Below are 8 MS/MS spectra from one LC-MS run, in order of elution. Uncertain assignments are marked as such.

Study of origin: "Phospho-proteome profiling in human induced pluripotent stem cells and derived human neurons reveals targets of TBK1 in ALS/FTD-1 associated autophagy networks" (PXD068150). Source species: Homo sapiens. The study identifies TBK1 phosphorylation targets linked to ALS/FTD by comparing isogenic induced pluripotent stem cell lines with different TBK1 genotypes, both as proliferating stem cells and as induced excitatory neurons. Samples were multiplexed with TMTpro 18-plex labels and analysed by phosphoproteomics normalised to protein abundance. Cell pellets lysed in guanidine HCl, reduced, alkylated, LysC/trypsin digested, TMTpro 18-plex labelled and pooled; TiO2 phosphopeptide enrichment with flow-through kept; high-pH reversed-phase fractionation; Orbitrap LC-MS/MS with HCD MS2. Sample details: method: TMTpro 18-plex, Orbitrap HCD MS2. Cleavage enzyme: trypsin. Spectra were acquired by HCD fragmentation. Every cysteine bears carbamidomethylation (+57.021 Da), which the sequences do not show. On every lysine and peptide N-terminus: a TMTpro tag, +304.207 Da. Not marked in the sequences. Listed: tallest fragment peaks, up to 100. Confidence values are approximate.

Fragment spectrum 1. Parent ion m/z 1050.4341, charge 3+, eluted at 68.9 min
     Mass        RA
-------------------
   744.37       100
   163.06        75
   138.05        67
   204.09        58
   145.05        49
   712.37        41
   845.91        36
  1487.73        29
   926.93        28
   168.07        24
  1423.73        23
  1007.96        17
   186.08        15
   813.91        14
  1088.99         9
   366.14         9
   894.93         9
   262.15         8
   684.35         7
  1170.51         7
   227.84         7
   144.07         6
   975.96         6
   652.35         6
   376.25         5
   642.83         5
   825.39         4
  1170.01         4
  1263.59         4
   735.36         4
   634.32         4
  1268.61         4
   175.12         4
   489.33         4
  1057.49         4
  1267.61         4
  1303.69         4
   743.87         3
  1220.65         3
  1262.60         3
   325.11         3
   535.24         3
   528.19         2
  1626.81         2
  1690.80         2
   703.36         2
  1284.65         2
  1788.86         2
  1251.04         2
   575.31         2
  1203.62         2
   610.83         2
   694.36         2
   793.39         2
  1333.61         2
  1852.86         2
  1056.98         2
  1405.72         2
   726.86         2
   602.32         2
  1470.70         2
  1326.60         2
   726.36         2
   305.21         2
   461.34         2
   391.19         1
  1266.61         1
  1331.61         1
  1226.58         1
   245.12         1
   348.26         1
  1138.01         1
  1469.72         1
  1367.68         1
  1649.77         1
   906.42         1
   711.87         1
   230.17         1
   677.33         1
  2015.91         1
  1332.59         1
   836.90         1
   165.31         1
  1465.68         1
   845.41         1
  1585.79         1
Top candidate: ALM(ox)N(HexNAc2Hex9)GSESR
Confidence in the match: probable
Modifications: oxidation on M3 and an N-glycan of composition HexNAc2Hex9 on N4 | Protein's organism: Homo sapiens
Fragment matches:
744.37	Y1^2
138.05	ox HexNAc fragment
204.09	ox HexNAc
845.91	Y2^2
1487.73	Y1
926.93	Y3^2
168.07	ox HexNAc-2H2O
1007.96	Y4^2
186.08	ox HexNAc-H2O
1088.99	Y5^2
366.14	ox HexHexNAc
262.15	y2
144.07	ox HexNAc fragment
376.25	b1
642.83	Y0^2
175.12	y1
489.33	b2
535.24	y5
528.19	ox Hex2HexNAc
1690.80	Y2
1284.65	Y0
1852.86	Y3
305.21	whole tag
461.34	a2
391.19	y3
245.12	y2-17
348.26	a1
845.41	y8-64

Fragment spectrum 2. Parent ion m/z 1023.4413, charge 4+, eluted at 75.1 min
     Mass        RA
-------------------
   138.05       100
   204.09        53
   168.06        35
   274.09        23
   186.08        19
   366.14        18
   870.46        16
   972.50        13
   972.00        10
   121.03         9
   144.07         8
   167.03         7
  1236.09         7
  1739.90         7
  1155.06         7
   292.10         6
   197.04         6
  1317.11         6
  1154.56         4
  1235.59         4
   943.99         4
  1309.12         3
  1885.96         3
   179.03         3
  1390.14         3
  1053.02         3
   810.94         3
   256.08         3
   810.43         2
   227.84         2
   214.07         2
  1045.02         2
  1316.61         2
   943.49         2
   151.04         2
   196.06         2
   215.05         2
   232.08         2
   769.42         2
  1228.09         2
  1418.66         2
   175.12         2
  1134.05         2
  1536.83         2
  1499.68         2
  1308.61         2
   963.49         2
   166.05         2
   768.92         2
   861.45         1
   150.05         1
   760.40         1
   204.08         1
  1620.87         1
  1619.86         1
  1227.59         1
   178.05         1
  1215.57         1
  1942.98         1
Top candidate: GN(HexNAc5Hex5Fuc1NeuAc2)VTQHVQGHR
Confidence in the match: probable
Modifications: an N-glycan of composition HexNAc5Hex5Fuc1NeuAc2 on N2 | Protein's organism: Homo sapiens
Fragment matches:
138.05	ox HexNAc fragment
204.09	ox HexNAc
168.06	ox HexNAc-2H2O
274.09	ox NeuAc-H2O
186.08	ox HexNAc-H2O
366.14	ox HexHexNAc
870.46	Y1^2
972.50	Y2^2 13C
972.00	Y2^2
144.07	ox HexNAc fragment
1739.90	Y1
292.10	ox NeuAc
943.99	Y1+Fuc^2 13C
1885.96	Y1+Fuc
1053.02	Y3^2
1045.02	Y2+Fuc^2
943.49	Y1+Fuc^2
769.42	Y0^2 13C
175.12	y1
1134.05	Y4^2
1536.83	Y0
768.92	Y0^2
861.45	y7
1942.98	Y2

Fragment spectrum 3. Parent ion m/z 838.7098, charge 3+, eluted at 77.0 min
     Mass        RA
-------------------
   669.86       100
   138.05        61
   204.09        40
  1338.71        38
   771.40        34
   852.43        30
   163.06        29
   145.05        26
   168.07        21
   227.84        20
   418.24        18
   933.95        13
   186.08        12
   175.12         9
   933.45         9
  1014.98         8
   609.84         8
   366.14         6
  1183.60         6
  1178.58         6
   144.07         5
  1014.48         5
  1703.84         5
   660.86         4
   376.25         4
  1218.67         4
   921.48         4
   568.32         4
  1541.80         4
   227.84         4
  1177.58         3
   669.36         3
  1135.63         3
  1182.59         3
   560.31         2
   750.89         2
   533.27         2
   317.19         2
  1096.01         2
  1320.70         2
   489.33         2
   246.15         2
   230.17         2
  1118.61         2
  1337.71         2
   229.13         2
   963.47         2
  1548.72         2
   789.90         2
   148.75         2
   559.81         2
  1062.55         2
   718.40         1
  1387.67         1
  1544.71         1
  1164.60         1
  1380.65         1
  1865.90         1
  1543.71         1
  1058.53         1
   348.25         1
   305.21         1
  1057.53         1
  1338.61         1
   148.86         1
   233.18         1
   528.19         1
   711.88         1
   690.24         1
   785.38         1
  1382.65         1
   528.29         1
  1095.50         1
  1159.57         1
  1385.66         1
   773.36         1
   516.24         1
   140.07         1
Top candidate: AIN(HexNAc2Hex6)DTAAR
Confidence in the match: probable
Modifications: an N-glycan of composition HexNAc2Hex6 on N3 | Protein's organism: Homo sapiens
Fragment matches:
669.86	Y1^2
138.05	ox HexNAc fragment
204.09	ox HexNAc
1338.71	Y1
771.40	Y2^2
852.43	Y3^2
168.07	ox HexNAc-2H2O
418.24	y4
933.95	Y4^2 13C
186.08	ox HexNAc-H2O
175.12	y1
933.45	Y4^2
1014.98	Y5^2 13C
366.14	ox HexHexNAc
144.07	ox HexNAc fragment
1014.48	Y5^2
1703.84	Y3
376.25	b1
568.32	Y0^2
1541.80	Y2
1135.63	Y0
533.27	y5
317.19	y3
489.33	b2
246.15	y2
229.13	y2-17
718.40	b4
1865.90	Y4
348.25	a1
305.21	whole tag
528.19	ox Hex2HexNAc
516.24	y5-17

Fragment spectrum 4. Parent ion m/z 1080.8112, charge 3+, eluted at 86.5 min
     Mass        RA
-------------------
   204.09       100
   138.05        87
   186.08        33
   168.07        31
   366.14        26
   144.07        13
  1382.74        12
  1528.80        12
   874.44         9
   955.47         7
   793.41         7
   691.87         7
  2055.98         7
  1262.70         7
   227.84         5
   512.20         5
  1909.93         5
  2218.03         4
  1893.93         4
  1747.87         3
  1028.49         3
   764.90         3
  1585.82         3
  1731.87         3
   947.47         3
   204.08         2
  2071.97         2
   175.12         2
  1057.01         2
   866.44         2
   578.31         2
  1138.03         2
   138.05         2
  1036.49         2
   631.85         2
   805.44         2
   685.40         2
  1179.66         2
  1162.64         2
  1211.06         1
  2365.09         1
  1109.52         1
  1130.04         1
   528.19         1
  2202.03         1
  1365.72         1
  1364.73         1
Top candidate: GTDNITVR, glycosylated (about 2061 Da of glycan, composition uncertain)
Confidence in the match: probable
Fragment matches:
204.09	ox HexNAc
138.05	ox HexNAc fragment
186.08	ox HexNAc-H2O
168.07	ox HexNAc-2H2O
366.14	ox HexHexNAc
144.07	ox HexNAc fragment
1382.74	Y1
1528.80	Y1+Fuc
874.44	Y3^2
955.47	Y4^2
793.41	Y2^2
691.87	Y1^2
512.20	ox HexHexNAcFuc
1909.93	Y4
1747.87	Y3
764.90	Y1+Fuc^2
1585.82	Y2
1731.87	Y2+Fuc
2071.97	Y5
175.12	y1
866.44	Y2+Fuc^2
578.31	b3
1036.49	Y5^2
805.44	b5
1179.66	Y0
528.19	ox Hex2HexNAc

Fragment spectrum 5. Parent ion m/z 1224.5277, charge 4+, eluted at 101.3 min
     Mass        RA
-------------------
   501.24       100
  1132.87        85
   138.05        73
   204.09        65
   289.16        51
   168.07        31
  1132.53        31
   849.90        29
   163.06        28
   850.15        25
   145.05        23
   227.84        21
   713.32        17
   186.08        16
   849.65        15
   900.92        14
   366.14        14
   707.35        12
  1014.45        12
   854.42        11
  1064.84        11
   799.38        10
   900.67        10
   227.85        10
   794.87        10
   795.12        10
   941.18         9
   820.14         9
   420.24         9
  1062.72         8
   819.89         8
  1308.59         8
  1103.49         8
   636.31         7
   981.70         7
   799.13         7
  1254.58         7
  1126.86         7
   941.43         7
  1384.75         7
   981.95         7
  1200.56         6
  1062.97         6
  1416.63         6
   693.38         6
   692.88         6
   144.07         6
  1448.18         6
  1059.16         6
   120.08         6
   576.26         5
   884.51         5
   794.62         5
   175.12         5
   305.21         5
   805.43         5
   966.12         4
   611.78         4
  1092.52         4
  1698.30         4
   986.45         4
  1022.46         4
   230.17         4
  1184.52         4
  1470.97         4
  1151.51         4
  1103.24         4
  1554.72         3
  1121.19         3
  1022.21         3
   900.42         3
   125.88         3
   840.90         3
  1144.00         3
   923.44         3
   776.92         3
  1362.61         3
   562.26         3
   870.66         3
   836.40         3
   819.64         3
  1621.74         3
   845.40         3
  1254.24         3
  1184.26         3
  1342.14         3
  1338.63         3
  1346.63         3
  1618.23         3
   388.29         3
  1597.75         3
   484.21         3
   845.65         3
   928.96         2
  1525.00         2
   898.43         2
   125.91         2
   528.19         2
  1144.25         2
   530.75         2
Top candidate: DSEAFCHAN(HexNAc2Hex8)CSGPAPAAKPDPDGGR
Confidence in the match: probable
Modifications: an N-glycan of composition HexNAc2Hex8 on N9 | Protein's organism: Homo sapiens
Fragment matches:
501.24	y5
1132.87	Y1^3 13C
138.05	ox HexNAc fragment
204.09	ox HexNAc
289.16	y3
168.07	ox HexNAc-2H2O
1132.53	Y1^3
849.90	Y1^4 13C
850.15	Y1^4 13C2
713.32	y7
186.08	ox HexNAc-H2O
849.65	Y1^4
900.92	Y2^4 13C2
366.14	ox HexHexNAc
707.35	b4
1014.45	b6
854.42	b5
1064.84	Y0^3
900.67	Y2^4 13C
420.24	b1
636.31	b3
1254.58	Y3^3 13C
1384.75	y11
693.38	y11^2 13C
692.88	y11^2
144.07	ox HexNAc fragment
120.08	immonium F
576.26	b7^2
884.51	int(PAAKPD)
175.12	y1
305.21	whole tag
805.43	y14^2
611.78	b8^2
1698.30	Y1^2
986.45	a6
1151.51	b7
900.42	Y2^4
776.92	y13^2
1254.24	Y3^3
1346.63	b20^2
484.21	y5-17
928.96	y16^2
528.19	ox Hex2HexNAc

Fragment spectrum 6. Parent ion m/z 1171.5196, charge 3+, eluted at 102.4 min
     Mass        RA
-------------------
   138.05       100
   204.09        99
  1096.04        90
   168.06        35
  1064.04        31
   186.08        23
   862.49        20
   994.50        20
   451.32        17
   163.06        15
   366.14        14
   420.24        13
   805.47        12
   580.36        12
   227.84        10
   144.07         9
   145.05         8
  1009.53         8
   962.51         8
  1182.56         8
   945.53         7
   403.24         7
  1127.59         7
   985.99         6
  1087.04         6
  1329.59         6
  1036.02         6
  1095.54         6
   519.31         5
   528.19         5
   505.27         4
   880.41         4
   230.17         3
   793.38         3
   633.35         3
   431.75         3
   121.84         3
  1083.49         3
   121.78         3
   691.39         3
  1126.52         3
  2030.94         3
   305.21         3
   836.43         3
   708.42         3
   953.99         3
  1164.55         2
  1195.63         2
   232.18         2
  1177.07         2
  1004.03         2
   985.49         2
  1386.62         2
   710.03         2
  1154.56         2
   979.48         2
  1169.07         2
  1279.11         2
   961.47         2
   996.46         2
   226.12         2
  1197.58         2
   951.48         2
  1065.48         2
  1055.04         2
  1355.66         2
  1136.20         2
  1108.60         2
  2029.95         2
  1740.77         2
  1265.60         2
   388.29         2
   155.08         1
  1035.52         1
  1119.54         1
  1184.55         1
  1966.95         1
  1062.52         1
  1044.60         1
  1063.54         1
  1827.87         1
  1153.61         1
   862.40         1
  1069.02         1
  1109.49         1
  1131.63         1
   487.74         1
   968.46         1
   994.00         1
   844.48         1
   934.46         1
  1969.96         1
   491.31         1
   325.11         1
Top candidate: DVN(HexNAc2Hex6Fuc1)CSVM(ox)GPQEK
Confidence in the match: probable
Modifications: an N-glycan of composition HexNAc2Hex6Fuc1 on N3 and oxidation on M7 | Protein's organism: Homo sapiens
Fragment matches:
138.05	ox HexNAc fragment
204.09	ox HexNAc
1096.04	Y1^2
168.06	ox HexNAc-2H2O
186.08	ox HexNAc-H2O
862.49	y5
994.50	Y0^2
451.32	y1
366.14	ox HexHexNAc
420.24	b1
805.47	y4
580.36	y2
144.07	ox HexNAc fragment
1009.53	y6
945.53	y6-64
403.24	y4^2
519.31	b2
528.19	ox Hex2HexNAc
505.27	y6^2
880.41	b5
793.38	b4
633.35	b3
431.75	y5^2
691.39	y3-17
1126.52	b7
305.21	whole tag
708.42	y3
1195.63	y8
979.48	b6
1169.07	Y1+Fuc^2
961.47	b6-18
226.12	int(PQ)
1197.58	Y2^2
951.48	a6
1355.66	y9
1108.60	y7
155.08	int(GP)
1119.54	b8-64
1062.52	b7-64
1044.60	y7-64
862.40	b5-18
1109.49	b7-17
1131.63	y8-64
844.48	y5-18
491.31	a2

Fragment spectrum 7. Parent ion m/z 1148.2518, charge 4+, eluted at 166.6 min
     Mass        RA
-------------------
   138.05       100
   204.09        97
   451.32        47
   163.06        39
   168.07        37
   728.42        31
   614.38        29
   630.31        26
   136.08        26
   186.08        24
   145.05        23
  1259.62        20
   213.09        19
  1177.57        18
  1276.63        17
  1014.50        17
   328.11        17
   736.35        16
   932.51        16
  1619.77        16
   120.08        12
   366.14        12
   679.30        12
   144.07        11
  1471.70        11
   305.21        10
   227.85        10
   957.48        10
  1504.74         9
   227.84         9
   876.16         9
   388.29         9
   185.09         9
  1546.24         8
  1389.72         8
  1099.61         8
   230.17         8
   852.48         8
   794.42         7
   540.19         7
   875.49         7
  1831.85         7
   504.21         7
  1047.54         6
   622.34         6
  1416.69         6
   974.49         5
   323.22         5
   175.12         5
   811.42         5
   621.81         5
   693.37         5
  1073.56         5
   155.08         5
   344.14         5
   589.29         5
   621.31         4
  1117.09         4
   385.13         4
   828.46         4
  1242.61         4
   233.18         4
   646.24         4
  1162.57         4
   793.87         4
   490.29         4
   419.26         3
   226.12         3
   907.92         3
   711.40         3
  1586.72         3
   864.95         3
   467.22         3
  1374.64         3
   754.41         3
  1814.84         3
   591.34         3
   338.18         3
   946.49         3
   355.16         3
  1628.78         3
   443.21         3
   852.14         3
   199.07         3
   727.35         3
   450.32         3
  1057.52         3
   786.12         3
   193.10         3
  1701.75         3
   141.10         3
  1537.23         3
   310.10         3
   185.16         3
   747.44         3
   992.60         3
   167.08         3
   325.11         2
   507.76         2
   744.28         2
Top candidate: unassigned

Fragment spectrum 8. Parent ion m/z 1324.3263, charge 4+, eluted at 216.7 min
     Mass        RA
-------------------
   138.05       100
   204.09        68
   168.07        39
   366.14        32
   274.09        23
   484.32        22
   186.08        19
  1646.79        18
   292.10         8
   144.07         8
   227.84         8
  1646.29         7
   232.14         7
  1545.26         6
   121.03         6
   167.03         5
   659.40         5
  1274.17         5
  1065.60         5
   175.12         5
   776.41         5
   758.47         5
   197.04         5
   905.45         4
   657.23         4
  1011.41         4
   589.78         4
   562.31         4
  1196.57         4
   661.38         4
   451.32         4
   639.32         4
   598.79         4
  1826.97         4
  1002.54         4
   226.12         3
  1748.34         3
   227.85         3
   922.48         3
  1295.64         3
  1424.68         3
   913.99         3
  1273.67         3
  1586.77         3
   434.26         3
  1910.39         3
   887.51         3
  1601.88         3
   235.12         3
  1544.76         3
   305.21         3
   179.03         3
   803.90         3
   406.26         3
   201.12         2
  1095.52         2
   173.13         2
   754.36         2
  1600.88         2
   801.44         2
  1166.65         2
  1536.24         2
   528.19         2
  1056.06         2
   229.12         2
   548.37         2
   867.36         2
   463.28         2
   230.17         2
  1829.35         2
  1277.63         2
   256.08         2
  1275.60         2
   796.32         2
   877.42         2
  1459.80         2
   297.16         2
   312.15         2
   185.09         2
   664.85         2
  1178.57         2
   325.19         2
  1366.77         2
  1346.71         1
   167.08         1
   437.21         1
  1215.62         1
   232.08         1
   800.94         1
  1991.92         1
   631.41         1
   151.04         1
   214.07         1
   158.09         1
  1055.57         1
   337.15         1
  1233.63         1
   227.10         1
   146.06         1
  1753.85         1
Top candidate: TGPVVEDSGSLLLEYVN(HexNAc4Hex5NeuAc2)GSACTTSDGR as its M+1 isotope
Confidence in the match: probable
Modifications: an N-glycan of composition HexNAc4Hex5NeuAc2 on N17 | Protein's organism: Homo sapiens
Fragment matches:
138.05	ox HexNAc fragment
204.09	ox HexNAc
168.07	ox HexNAc-2H2O
366.14	ox HexHexNAc
274.09	ox NeuAc-H2O
186.08	ox HexNAc-H2O
1646.79	Y1^2 13C
292.10	ox NeuAc
144.07	ox HexNAc fragment
1646.29	Y1^2
232.14	y2
1545.26	Y0^2 13C
659.40	b4
175.12	y1
758.47	b5
657.23	ox HexHexNAcNeuAc
1011.41	y10
1002.54	b7
887.51	b6
1544.76	Y0^2
305.21	whole tag
406.26	b1
201.12	int(SL)
173.13	int(SL-28)
528.19	ox Hex2HexNAc
229.12	int(VE)
867.36	y8
463.28	b2
796.32	y7
1459.80	b12
1346.71	b11
1215.62	b10-18
631.41	a4
158.09	y1-17
1233.63	b10